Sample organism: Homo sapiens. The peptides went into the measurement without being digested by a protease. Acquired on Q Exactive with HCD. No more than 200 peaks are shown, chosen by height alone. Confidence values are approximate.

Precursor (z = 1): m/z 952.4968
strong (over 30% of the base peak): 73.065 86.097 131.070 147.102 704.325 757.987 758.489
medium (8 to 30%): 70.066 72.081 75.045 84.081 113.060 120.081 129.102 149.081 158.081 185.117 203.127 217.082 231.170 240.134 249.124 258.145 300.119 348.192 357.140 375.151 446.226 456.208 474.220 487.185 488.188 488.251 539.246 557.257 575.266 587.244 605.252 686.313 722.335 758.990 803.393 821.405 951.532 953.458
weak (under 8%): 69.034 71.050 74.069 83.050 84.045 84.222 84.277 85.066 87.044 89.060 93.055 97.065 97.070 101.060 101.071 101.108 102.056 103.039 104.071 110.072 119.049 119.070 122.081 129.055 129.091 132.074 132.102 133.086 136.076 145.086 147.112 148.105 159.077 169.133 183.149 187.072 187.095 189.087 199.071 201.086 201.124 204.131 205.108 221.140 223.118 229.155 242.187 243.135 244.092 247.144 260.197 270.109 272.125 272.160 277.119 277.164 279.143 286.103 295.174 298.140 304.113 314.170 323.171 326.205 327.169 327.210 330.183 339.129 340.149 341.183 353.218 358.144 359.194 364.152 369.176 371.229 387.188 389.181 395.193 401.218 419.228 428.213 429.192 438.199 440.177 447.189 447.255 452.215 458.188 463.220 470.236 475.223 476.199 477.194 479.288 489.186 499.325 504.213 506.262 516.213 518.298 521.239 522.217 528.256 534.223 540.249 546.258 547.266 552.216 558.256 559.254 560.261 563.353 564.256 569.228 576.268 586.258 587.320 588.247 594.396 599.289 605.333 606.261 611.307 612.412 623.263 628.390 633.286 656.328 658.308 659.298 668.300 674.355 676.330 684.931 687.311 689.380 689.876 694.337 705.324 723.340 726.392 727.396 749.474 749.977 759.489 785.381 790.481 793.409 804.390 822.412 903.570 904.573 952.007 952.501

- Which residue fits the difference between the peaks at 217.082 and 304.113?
  Observed 87.031, residue mass 87.032, matched to serine (S).

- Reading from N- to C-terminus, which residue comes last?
  L/I, that is, leucine or isoleucine.

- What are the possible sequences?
  #1 SESAVTFVL [99%]

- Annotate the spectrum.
  72.081 = V immonium, 84.045 = E-H2O immonium, 86.097 = L/I immonium, 102.056 = E immonium, 120.081 = F immonium, 132.102 = y1, 189.087 = a2, 217.082 = b2, 231.170 = y2, 240.134 = internal SAV-H2O, 258.145 = internal SAV, 272.160 = internal AVT, 304.113 = b3, 330.183 = internal VTF-H2O, 348.192 = internal VTF, 357.140 = b4-H2O, 358.144 = b4-H2O 13C, 359.194 = internal SAVT, 375.151 = b4, 387.188 = internal ESAV, 419.228 = internal AVTF, 446.226 = a5, 456.208 = b5-H2O, 474.220 = b5, 475.223 = b5 13C, 479.288 = y4, 557.257 = b6-H2O, 558.256 = b6-H2O 13C, 559.254 = b6-H2O 13C2, 560.261 = b6-H2O 13C3, 575.266 = b6, 576.268 = b6 13C, 694.337 = a7, 704.325 = b7-H2O, 705.324 = b7-H2O 13C, 722.335 = b7, 723.340 = b7 13C, 793.409 = a8, 803.393 = b8-H2O, 804.390 = b8-H2O 13C, 821.405 = b8, 822.412 = b8 13C, 952.501 = parent